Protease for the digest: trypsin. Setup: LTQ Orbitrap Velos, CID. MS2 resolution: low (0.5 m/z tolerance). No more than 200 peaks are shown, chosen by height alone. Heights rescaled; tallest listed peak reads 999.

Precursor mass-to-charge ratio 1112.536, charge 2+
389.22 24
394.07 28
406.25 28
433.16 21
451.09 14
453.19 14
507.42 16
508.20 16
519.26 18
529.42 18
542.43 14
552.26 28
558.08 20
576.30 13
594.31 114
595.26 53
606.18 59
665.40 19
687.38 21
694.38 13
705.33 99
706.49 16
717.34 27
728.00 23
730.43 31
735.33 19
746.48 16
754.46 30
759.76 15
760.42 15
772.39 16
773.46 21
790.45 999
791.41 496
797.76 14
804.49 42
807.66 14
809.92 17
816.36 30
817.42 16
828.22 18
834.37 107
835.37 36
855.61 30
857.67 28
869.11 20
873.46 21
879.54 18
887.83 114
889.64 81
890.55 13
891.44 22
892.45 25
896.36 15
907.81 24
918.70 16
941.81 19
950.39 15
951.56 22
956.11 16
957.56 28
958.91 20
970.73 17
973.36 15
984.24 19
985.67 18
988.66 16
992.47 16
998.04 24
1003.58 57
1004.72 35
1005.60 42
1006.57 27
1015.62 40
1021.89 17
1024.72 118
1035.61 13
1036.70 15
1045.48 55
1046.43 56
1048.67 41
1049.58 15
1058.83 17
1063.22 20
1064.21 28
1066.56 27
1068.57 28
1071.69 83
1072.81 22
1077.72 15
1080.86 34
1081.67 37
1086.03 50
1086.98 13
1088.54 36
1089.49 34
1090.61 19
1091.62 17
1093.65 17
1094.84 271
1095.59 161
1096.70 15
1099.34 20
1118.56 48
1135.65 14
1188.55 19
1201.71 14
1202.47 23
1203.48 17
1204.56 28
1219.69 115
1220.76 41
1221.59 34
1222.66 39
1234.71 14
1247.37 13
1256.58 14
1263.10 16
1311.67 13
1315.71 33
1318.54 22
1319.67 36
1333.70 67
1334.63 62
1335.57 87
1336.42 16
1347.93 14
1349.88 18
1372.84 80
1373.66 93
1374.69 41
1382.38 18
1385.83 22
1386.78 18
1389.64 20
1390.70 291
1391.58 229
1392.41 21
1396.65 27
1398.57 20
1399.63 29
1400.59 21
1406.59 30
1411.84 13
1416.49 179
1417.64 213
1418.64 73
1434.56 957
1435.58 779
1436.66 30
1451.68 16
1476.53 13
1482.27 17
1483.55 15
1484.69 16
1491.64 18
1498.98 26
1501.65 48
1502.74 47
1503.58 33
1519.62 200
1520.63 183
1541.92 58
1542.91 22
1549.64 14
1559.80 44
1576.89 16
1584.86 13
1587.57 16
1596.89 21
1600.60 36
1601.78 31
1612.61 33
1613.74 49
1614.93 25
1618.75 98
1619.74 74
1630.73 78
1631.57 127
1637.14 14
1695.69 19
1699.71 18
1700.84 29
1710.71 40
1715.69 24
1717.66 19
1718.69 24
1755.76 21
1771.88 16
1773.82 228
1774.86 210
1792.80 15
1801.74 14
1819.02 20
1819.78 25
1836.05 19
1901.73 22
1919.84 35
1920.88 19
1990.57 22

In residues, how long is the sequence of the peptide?
Length: 21 residues.

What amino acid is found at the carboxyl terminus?
It is lysine (K).

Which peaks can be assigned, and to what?
y4-NH3: 389.22
b3: 394.07
y4: 406.25
y6: 594.31
y6 isotope: 595.26
b5: 606.18
b6: 705.33
b6 isotope: 706.49
y8-NH3: 773.46
y8: 790.45
y8 isotope: 791.41
b7-H2O: 816.36
b7-H2O isotope: 817.42
b7: 834.37
b7 isotope: 835.37
b8-H2O: 873.46
y9: 889.64
y9 isotope: 890.55
b8: 891.44
y10: 1003.58
y10 isotope: 1004.72
b10-H2O: 1088.54
y11: 1118.56
b11-NH3: 1204.56
y12: 1219.69
y12 isotope: 1220.76
y13-H2O: 1315.71
b12-NH3: 1318.54
y13: 1333.70
y13 isotope: 1334.63
b12: 1335.57
b12 isotope: 1336.42
y14-NH3: 1373.66
y14-NH3 isotope: 1374.69
y14: 1390.70
y14 isotope: 1391.58
a13: 1406.59
b13-H2O: 1416.49
b13-NH3: 1417.64
b13-NH3 isotope: 1418.64
b13: 1434.56
b13 isotope: 1435.58
y15-H2O: 1501.65
y15: 1519.62
y15 isotope: 1520.63
b15-NH3: 1613.74
b15-NH3 isotope: 1614.93
y16: 1618.75
y16 isotope: 1619.74
b15: 1630.73
b16-NH3: 1700.84
b18: 1919.84
b18 isotope: 1920.88

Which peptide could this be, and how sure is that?
  DYDVLVEGNTDNVPVSTTSAK | almost certain, 99%

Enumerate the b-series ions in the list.
b3, b5, b6, b7, b8, b12, b13, b15 and b18.

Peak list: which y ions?
y4, y6, y8, y9, y10, y11, y12, y13, y14, y15 and y16.

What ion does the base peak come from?
It is y8 at m/z 790.45: the last 8 residues (PVSTTSAK), charge 1+.

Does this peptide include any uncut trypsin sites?
The peptide contains none.